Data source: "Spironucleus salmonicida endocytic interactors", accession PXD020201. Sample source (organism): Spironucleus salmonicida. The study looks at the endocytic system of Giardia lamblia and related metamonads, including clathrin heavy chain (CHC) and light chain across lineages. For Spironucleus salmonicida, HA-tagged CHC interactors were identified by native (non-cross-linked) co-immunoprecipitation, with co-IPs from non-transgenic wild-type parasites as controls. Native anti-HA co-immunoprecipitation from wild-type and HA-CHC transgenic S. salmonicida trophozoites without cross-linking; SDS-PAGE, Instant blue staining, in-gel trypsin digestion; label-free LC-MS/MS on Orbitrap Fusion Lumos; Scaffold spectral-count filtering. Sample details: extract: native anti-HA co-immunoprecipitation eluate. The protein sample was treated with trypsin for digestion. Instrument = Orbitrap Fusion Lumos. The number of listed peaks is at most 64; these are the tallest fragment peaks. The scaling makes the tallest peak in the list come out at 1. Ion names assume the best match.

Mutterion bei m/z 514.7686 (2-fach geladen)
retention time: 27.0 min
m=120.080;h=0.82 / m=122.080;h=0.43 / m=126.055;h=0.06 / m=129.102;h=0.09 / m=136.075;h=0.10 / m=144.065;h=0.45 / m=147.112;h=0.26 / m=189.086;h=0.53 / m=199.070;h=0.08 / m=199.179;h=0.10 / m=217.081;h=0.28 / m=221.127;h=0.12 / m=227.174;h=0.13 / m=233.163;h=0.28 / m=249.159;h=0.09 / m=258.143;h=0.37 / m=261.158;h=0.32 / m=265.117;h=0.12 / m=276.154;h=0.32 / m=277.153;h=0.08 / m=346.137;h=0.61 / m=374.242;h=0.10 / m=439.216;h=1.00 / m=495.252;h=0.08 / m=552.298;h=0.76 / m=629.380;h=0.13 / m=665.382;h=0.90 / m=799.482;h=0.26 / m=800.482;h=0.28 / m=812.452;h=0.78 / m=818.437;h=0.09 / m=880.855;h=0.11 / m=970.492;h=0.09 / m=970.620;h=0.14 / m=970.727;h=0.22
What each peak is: y1 +K 147.112, y2 +E 276.154, y3 +Y 439.216, y4 +I 552.298, y5 +L 665.382, y6 +F 812.452, b2 +DT 217.081, y1-H2O 129.102, y2-H2O 258.143, b2-H2O 199.070, b3-H2O 346.137, a2 189.086, int. LI-CO 199.179, int. LI 227.174, int. FL-CO 233.163, int. IY-CO 249.159, int. FL 261.158, int. IY 277.153, int. FLI 374.242, imm F 120.080, imm Y 136.075
Likeliest peptide: DTFLIYEK (99%)
PTMs: none | Molecular formula: C49H73N9O15 | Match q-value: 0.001 | Protein match: 26S protease regulatory subunit 6A (SS50377_13576, V6LPG1) | Residues: 131-138 | Residues the ladder does not order: D1-T2